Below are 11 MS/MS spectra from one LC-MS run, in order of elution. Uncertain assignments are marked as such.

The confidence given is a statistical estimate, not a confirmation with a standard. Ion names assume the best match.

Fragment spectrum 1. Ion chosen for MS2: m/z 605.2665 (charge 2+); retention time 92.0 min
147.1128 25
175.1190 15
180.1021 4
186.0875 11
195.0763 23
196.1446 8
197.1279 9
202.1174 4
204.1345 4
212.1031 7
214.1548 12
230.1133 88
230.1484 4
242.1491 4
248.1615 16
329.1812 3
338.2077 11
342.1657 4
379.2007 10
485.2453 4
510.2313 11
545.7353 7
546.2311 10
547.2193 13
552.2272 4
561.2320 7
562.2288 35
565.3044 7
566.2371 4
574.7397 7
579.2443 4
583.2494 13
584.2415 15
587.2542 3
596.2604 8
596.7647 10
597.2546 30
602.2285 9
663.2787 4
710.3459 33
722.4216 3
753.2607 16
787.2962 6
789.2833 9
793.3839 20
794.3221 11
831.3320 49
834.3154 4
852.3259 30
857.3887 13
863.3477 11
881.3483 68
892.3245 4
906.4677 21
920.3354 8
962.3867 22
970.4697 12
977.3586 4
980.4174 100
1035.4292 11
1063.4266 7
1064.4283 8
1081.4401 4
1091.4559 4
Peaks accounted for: 147.1128 -> y1 +K | 248.1615 -> y2 +T | 379.2007 -> y3 +M | 663.2787 -> y5 +FD[Cation:Na] | 794.3221 -> y6 +M | 881.3483 -> y7 +S | 980.4174 -> y8 +V | 230.1133 -> b2 +TQ | 329.1812 -> b3 +V | 831.3320 -> b7 | 962.3867 -> b8 +M | 1063.4266 -> b9 +T | 230.1484 -> y2-H2O | 863.3477 -> y7-H2O | 1091.4559 -> y9-NH3 | 545.7353 -> y9-H2O++ | 546.2311 -> y9-NH3++ | 212.1031 -> b2-H2O | 202.1174 -> a2 | 1035.4292 -> a9 | 596.2604 -> prec-H2O++ | 596.7647 -> prec-H2O++ isotope | 1064.4283 -> b9 isotope
Proposed sequence: TQVSMFDMTK + a sodium ion in place of a proton (+21.982 Da) (site open), probability 90%

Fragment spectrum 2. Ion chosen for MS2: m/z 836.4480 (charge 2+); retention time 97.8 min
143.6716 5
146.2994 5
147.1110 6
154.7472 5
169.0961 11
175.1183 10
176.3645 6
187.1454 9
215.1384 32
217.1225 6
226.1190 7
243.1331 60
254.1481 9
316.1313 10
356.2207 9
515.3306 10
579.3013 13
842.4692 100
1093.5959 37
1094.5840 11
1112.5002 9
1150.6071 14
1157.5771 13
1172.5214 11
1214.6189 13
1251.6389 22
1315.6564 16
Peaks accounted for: 175.1183 -> y1 +R | 515.3306 -> y4 +VQL | 842.4692 -> y7 +PTE | 1157.5771 -> y10 +PAM[Oxidation] | 579.3013 -> y10++ | 1214.6189 -> y11 +G | 1315.6564 -> y12 +T | 243.1331 -> b2 +IE | 356.2207 -> b3 +I | 1093.5959 -> y10-CH4SO | 215.1384 -> a2 | 169.0961 -> int PA | 226.1190 -> int GPA | 316.1313 -> int PAM[Oxidation]
Proposed sequence: IEITGPAM[Oxidation]PTEVQLR as its M+1 isotope, probability 99%

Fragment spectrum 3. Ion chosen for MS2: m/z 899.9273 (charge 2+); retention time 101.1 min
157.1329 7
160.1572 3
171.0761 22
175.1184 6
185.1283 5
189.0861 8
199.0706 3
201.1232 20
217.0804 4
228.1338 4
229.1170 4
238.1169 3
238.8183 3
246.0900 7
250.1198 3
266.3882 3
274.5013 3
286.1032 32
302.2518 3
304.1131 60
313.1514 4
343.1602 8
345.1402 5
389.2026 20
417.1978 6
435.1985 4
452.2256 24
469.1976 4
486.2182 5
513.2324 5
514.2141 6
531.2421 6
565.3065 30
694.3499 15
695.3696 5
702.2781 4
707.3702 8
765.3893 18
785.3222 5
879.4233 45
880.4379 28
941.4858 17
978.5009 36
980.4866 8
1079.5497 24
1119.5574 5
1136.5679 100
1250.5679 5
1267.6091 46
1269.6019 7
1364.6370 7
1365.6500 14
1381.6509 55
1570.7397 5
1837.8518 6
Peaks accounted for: 175.1184 -> y1 +R | 452.2256 -> y3 +NY | 565.3065 -> y4 +I | 694.3499 -> y5 +E | 765.3893 -> y6 +A | 879.4233 -> y7 +N | 978.5009 -> y8 +V | 1079.5497 -> y9 +T | 1136.5679 -> y10 +G | 1267.6091 -> y11 +M | 1381.6509 -> y12 +N | 189.0861 -> b2 +ST | 304.1131 -> b3 +D | 417.1978 -> b4 +I | 531.2421 -> b5 +N | 435.1985 -> y3-NH3 | 1250.5679 -> y11-NH3 | 1364.6370 -> y12-NH3 | 171.0761 -> b2-H2O | 286.1032 -> b3-H2O | 513.2324 -> b5-H2O | 514.2141 -> b5-NH3 | 702.2781 -> b7-NH3 | 389.2026 -> a4 | 199.0706 -> int TD-H2O | 201.1232 -> int TV | 217.0804 -> int TD | 228.1338 -> int IN | 229.1170 -> int DI | 246.0900 -> int NM | 343.1602 -> int DIN | 1365.6500 -> y12-NH3 isotope
Proposed sequence: STDINMGTVNAEINYR as its M+1 isotope, probability 99%

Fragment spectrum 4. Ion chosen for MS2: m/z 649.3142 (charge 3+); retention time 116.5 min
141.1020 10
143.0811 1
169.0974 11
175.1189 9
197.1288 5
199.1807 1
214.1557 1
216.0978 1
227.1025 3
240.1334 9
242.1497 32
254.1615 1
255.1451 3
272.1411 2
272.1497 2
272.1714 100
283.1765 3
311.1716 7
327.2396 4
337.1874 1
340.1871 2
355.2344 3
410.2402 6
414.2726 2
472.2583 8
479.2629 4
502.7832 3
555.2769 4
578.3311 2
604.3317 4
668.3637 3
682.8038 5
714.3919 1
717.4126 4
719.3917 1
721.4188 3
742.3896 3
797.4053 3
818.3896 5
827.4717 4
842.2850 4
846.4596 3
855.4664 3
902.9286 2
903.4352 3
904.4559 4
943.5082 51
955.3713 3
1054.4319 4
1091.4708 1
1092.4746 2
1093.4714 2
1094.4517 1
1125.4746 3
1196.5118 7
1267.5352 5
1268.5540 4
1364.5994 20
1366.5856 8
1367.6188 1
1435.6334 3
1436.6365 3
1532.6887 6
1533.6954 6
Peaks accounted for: -
Proposed sequence: no confident match

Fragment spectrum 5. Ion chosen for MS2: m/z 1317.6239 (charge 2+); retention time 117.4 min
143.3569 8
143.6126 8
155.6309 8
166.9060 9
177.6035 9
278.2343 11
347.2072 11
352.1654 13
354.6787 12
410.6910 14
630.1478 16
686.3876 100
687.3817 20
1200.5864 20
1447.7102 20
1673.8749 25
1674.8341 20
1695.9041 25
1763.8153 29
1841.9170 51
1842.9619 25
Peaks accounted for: 686.3876 -> y7 | 1200.5864 -> y12 | 1673.8749 -> y17 | 1841.9170 -> y19 +PA
Proposed sequence: VAC[Carbamidomethyl]Q[Deamidated]TAC[Carbamidomethyl]PAGGIVFGDLNDPNSAVAK as its M+1 isotope, probability 35%; or VAC[Carbamidomethyl]QTAC[Carbamidomethyl]PAGGIVFGDLNDPNSAVAK as its M+2 isotope, probability 15%; or VAC[Carbamidomethyl]QTAC[Carbamidomethyl]PAGGIVFGDLN[Deamidated]DPNSAVAK as its M+1 isotope, probability 10%; or something else, probability 40%
The extra dalton could be deamidation or an isotope peak.

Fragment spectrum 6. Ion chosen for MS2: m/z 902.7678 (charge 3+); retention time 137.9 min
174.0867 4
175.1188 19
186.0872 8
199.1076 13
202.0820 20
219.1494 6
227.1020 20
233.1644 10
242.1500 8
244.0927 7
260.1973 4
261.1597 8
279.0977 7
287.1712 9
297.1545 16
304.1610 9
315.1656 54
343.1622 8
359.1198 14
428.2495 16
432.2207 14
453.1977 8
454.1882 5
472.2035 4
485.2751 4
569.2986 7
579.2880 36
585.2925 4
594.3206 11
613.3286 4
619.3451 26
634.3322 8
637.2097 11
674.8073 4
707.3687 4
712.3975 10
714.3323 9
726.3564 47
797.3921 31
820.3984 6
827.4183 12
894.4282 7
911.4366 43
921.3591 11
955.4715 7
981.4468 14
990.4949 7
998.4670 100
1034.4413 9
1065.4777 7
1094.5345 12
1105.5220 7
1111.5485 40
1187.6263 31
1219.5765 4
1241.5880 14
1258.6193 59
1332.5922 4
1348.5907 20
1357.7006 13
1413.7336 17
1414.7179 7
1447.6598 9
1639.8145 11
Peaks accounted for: 175.1188 -> y1 +R | 304.1610 -> y2 +E | 432.2207 -> y3 +Q | 579.2880 -> y4 +F | 726.3564 -> y5 +F | 797.3921 -> y6 +A | 911.4366 -> y7 +N | 998.4670 -> y8 +S | 1111.5485 -> y9 +L | 1258.6193 -> y10 +F | 202.0820 -> b2 +NS | 315.1656 -> b3 +L | 428.2495 -> b4 +L | 485.2751 -> b5 +G | 613.3286 -> b6 +Q | 712.3975 -> b7 +V | 827.4183 -> b8 +D | 990.4949 -> b9 +Y | 1105.5220 -> b10 +D | 1348.5907 -> b12 +NE | 1447.6598 -> b13 +V | 981.4468 -> y8-NH3 | 1094.5345 -> y9-NH3 | 1241.5880 -> y10-NH3 | 297.1545 -> b3-H2O | 174.0867 -> a2 | 287.1712 -> a3 | 186.0872 -> int GQ | 233.1644 -> int FL-CO | 244.0927 -> int NE | 261.1597 -> int FL | 279.0977 -> int DY | 343.1622 -> int QVD | 359.1198 -> int DNE
Proposed sequence: NSLLGQVDYDNEVFLSNAFFQER as its M+1 isotope, probability 99%

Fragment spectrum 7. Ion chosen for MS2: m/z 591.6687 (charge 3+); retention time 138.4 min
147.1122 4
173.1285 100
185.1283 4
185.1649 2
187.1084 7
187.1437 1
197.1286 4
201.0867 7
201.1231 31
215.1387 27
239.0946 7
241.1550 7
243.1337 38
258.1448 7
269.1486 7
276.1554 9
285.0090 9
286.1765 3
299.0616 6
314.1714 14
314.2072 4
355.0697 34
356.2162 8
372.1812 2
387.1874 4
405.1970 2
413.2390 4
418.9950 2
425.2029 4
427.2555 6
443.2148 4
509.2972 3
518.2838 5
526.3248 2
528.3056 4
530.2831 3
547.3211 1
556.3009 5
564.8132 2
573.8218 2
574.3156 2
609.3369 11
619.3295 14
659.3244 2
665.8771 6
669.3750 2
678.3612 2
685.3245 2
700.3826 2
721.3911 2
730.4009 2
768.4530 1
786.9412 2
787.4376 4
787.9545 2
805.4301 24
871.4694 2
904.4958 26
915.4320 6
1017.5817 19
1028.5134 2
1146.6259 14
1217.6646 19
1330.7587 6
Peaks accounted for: 147.1122 -> y1 +K | 276.1554 -> y2 +E | 405.1970 -> y3 +E | 518.2838 -> y4 +L | 619.3295 -> y5 +T | 805.4301 -> y6 +K[Carboxymethyl] | 904.4958 -> y7 +V | 1017.5817 -> y8 +L | 509.2972 -> y8++ | 1146.6259 -> y9 +E | 573.8218 -> y9++ | 1217.6646 -> y10 +A | 609.3369 -> y10++ | 1330.7587 -> y11 +I | 665.8771 -> y11++ | 730.4009 -> y12++ +E | 786.9412 -> y13++ +L | 201.1231 -> b2 +TV | 314.2072 -> b3 +L | 258.1448 -> y2-H2O | 387.1874 -> y3-H2O | 564.8132 -> y9-H2O++ | 721.3911 -> y12-H2O++ | 173.1285 -> a2 | 185.1283 -> int IA | 187.1437 -> int TL-CO | 197.1286 -> int TL-H2O | 201.0867 -> int AE | 215.1387 -> int TL | 243.1337 -> int LE | 286.1765 -> int VK[Carboxymethyl] | 314.1714 -> int EIA | 356.2162 -> int LEI | 413.2390 -> int AELV | 427.2555 -> int LEIA | 443.2148 -> int EIAE | 528.3056 -> int ELVK[Carboxymethyl] | 530.2831 -> int K[Carboxymethyl]TLE
Proposed sequence: TVLEIAELVK[Carboxymethyl]TLEEK, probability 75%; or something else, probability 25%

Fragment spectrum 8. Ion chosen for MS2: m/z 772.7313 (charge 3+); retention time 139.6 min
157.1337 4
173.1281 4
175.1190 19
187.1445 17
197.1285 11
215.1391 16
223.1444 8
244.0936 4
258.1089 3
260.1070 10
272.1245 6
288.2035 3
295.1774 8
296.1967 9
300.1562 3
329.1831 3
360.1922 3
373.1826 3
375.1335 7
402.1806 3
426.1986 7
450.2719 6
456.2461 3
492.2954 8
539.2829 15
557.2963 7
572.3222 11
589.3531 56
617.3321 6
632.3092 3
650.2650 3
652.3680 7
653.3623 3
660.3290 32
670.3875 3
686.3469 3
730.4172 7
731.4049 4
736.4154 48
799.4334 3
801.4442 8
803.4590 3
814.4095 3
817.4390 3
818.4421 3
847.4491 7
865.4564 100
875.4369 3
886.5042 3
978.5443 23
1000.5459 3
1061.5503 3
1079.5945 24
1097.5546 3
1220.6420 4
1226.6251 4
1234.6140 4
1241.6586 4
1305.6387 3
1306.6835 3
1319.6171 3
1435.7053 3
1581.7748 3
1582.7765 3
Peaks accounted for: 175.1190 -> y1 +R | 288.2035 -> y2 +L | 492.2954 -> y4 +GF | 589.3531 -> y5 +P | 295.1774 -> y5++ | 736.4154 -> y6 +F | 865.4564 -> y7 +E | 978.5443 -> y8 +I | 1079.5945 -> y9 +T | 1226.6251 -> y10 +M[Oxidation] | 215.1391 -> b2 +IT | 557.2963 -> b6 | 670.3875 -> b7 +L | 817.4390 -> b8 +F | 572.3222 -> y5-NH3 | 360.1922 -> y6-NH3++ | 847.4491 -> y7-H2O | 1306.6835 -> y12-CH4SO | 814.4095 -> y15-H2O++ | 197.1285 -> b2-H2O | 296.1967 -> b3-H2O | 539.2829 -> b6-H2O | 652.3680 -> b7-H2O | 799.4334 -> b8-H2O | 1319.6171 -> b14-H2O | 187.1445 -> a2 | 244.0936 -> int GDA | 272.1245 -> int VGD | 300.1562 -> int DAL | 818.4421 -> b8 isotope
Proposed sequence: ITVGDALFGASGM[Oxidation]TIEFPGFLR as its M+1 isotope, probability 99%

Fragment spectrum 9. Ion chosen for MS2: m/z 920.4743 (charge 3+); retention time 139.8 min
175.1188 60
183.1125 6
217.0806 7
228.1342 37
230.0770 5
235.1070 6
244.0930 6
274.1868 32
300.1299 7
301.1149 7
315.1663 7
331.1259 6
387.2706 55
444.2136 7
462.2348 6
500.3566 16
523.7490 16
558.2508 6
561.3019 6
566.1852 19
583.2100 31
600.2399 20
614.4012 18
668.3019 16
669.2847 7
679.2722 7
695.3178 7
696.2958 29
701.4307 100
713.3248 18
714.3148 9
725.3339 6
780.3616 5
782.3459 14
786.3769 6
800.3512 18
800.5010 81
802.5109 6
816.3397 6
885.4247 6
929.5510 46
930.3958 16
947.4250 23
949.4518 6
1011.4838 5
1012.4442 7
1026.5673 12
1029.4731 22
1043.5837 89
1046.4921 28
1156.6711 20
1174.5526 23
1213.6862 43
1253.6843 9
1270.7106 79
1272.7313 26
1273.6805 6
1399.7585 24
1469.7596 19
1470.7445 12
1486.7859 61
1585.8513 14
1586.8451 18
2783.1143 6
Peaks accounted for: 175.1188 -> y1 +R | 274.1868 -> y2 +V | 387.2706 -> y3 +L | 500.3566 -> y4 +I | 614.4012 -> y5 +N | 701.4307 -> y6 +S | 800.5010 -> y7 +V | 929.5510 -> y8 +E | 1043.5837 -> y9 +N | 1156.6711 -> y10 +L | 1213.6862 -> y11 +G | 1270.7106 -> y12 +G | 1399.7585 -> y13 +E | 1486.7859 -> y14 +S | 1585.8513 -> y15 +V | 230.0770 -> b2 +NN[Deamidated] | 301.1149 -> b3 +A | 600.2399 -> b6 +NNA | 713.3248 -> b7 +I | 800.3512 -> b8 +S | 947.4250 -> b9 +F | 1046.4921 -> b10 +V | 1174.5526 -> b11 +Q | 1026.5673 -> y9-NH3 | 1253.6843 -> y12-NH3 | 1469.7596 -> y14-NH3 | 583.2100 -> b6-NH3 | 695.3178 -> b7-H2O | 696.2958 -> b7-NH3 | 782.3459 -> b8-H2O | 930.3958 -> b9-NH3 | 1029.4731 -> b10-NH3 | 217.0806 -> int SE | 228.1342 -> int VQ | 235.1070 -> int SF | 244.0930 -> int NE | 300.1299 -> int ANN | 315.1663 -> int QVS | 331.1259 -> int SEGG | 462.2348 -> int SFVQ | 1586.8451 -> y15 isotope
Proposed sequence: NN[Deamidated]ANNAISFVQVSEGGLNEVSNILVR, probability 85%; or N[Deamidated]NANNAISFVQVSEGGLNEVSNILVR, probability 5%
Too few site-determining ions to place the modification firmly.

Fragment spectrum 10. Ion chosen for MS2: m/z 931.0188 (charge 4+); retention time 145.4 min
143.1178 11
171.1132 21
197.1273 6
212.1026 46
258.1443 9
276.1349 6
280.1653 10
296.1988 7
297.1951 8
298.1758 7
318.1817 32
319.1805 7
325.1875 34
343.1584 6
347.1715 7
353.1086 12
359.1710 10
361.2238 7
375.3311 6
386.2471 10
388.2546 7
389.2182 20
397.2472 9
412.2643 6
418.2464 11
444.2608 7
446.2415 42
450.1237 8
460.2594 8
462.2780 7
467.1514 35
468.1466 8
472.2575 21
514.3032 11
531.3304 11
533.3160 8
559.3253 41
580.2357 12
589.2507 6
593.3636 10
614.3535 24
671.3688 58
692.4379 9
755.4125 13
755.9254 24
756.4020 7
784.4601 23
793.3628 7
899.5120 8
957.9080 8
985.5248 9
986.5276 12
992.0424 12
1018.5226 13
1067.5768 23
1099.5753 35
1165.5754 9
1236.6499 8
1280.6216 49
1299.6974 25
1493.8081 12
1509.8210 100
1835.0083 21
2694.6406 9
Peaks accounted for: 388.2546 -> y3 +LQK | 614.3535 -> y5 +PE | 671.3688 -> y6 +G | 784.4601 -> y7 +L | 985.5248 -> y9 +SN | 1099.5753 -> y10 +N | 1299.6974 -> y12 +SI | 1509.8210 -> y14 +PL | 755.4125 -> y14++ | 171.1132 -> b2 +AV | 318.1817 -> b3 +F | 389.2182 -> b4 +A | 446.2415 -> b5 +G | 559.3253 -> b6 +I | 258.1443 -> y2-NH3 | 1067.5768 -> y20-NH3++ | 143.1178 -> a2 | 361.2238 -> a4 | 418.2464 -> a5 | 531.3304 -> a6 | 197.1273 -> int PV | 212.1026 -> int PN | 276.1349 -> int FAG | 280.1653 -> int PLS-H2O | 296.1988 -> int PVV | 298.1758 -> int PLS | 325.1875 -> int PNI | 359.1710 -> int FPN | 397.2472 -> int PVVT | 472.2575 -> int IFPN | 986.5276 -> y9 isotope
Proposed sequence: AVFAGIPVVTLTVDGQGIFPNIPLSINSNLGPELQK as its M+2 isotope, probability 85%; or something else, probability 15%

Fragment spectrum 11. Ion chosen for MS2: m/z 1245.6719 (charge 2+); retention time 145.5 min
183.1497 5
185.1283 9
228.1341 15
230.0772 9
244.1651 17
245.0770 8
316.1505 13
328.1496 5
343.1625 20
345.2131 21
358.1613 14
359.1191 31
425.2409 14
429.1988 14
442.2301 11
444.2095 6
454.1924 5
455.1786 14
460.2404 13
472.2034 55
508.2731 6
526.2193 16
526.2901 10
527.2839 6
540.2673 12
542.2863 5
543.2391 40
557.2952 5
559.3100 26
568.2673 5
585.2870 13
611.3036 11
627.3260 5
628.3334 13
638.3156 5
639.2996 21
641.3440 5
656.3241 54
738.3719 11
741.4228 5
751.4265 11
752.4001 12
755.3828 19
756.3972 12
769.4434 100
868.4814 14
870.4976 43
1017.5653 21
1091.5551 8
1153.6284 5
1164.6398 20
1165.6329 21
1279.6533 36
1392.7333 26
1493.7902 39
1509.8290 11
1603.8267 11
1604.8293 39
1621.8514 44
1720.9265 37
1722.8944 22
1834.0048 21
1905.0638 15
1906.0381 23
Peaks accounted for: 244.1651 -> y2 +PK | 345.2131 -> y3 +T | 460.2404 -> y4 +D | 559.3100 -> y5 +V | 769.4434 -> y7 +PI | 870.4976 -> y8 +T | 1017.5653 -> y9 +F | 1164.6398 -> y10 +F | 1279.6533 -> y11 +D | 1392.7333 -> y12 +L | 1493.7902 -> y13 +T | 1621.8514 -> y14 +Q | 1720.9265 -> y15 +V | 1834.0048 -> y16 +L | 1905.0638 -> y17 +A | 228.1341 -> b2 +IN | 343.1625 -> b3 +D | 472.2034 -> b4 +E | 585.2870 -> b5 +I | 656.3241 -> b6 +A | 868.4814 -> b8 +LV | 442.2301 -> y4-H2O | 542.2863 -> y5-NH3 | 751.4265 -> y7-H2O | 1603.8267 -> y14-H2O | 1604.8293 -> y14-NH3 | 454.1924 -> b4-H2O | 455.1786 -> b4-NH3 | 568.2673 -> b5-NH3 | 638.3156 -> b6-H2O | 639.2996 -> b6-NH3 | 444.2095 -> a4 | 557.2952 -> a5 | 628.3334 -> a6 | 185.1283 -> int IA | 230.0772 -> int ND | 245.0770 -> int DE | 316.1505 -> int VDT | 358.1613 -> int DEI | 359.1191 -> int NDE | 425.2409 -> int PIVD | 429.1988 -> int DEIA | 526.2901 -> int PIVDT | 1165.6329 -> y10 isotope
Proposed sequence: INDEIALVQTLDFFTPIVDTPK as its M+1 isotope, probability 90%

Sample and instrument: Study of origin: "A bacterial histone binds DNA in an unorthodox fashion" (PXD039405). Sample conditions: organism: Bdellovibrio bacteriovorus; material: cells; extract: whole cell extract; method: Q Exactive, HCD, 120 min gradient. Proteolytic enzyme: trypsin. Which fragmentation method? HCD.